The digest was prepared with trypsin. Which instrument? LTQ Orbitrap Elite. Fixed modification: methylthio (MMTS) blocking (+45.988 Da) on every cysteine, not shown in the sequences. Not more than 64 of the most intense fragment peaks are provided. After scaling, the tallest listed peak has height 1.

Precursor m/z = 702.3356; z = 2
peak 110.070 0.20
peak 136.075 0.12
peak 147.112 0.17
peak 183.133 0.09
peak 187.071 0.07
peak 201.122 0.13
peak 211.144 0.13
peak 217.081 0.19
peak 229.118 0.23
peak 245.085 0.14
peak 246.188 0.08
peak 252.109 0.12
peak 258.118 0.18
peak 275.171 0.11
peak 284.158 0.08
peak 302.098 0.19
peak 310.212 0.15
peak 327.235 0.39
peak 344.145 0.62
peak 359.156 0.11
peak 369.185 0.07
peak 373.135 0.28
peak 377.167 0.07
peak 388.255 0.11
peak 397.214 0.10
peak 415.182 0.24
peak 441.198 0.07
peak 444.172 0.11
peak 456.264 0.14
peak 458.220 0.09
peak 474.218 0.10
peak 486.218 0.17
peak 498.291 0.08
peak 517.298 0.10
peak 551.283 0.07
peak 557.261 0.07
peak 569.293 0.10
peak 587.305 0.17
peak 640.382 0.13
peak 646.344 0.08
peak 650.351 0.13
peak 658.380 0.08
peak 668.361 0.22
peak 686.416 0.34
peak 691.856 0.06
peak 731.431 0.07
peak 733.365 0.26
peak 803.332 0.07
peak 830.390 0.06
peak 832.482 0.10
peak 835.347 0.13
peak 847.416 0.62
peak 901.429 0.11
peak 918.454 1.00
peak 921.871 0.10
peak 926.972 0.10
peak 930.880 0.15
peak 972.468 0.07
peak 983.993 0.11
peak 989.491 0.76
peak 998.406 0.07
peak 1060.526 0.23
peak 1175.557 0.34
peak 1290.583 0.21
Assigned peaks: 147.112 y1 +K, 275.171 y2 +Q, 388.255 y3 +L, 517.298 y4 +E, 646.344 y5 +E, 733.365 y6 +S, 847.416 y7 +N, 918.454 y8 +A, 989.491 y9 +A, 1060.526 y10 +A, 1175.557 y11 +D, 1290.583 y12 +D, 229.118 b2 +LD, 344.145 b3 +D, 415.182 b4 +A, 486.218 b5 +A, 557.261 b6 +A, 830.390 y7-NH3, 901.429 y8-NH3, 972.468 y9-NH3, 998.406 b10-H2O, 201.122 a2, 187.071 int DA, 217.081 int SE, 302.098 int DDA, 373.135 int DDAA
First choice: LDDAAANSEELQK
Certainty: 0.99
Explained intensity: 58% | Neutral mass: 1402.657 Da | Residues the ladder does not order: none